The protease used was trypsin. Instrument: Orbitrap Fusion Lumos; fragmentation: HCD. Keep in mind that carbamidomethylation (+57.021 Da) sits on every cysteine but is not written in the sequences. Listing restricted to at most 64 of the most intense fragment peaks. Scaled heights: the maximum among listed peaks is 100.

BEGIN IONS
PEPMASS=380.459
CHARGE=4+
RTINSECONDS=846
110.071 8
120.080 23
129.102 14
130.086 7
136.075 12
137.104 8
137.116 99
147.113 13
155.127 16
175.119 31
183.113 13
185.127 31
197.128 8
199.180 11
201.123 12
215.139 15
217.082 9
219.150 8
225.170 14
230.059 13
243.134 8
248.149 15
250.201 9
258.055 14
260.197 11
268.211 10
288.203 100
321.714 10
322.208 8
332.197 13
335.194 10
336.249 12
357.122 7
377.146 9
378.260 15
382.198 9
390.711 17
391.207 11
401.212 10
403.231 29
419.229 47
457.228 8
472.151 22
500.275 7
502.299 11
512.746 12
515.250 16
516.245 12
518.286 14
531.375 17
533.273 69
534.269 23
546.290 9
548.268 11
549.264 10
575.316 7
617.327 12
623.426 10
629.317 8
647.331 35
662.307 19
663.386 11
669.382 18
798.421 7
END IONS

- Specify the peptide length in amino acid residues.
  12 amino acid residues.

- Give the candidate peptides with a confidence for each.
    LK(+8.01)QVEDEK(+8.01)NSFR(+10.01) (confidence 0.99)

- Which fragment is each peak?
  y1 185.13
y2 332.20
y3 419.23
y4 533.27
y5 669.38
y5^2+ 335.19
y6 798.42
y7^2+ 457.23
b2 250.20
b3 378.26
y3-H2O 401.21
y4-NH3 516.25
y6-H2O^2+ 390.71
y6-NH3^2+ 391.21
y8-H2O^2+ 512.75
Imm-F 120.08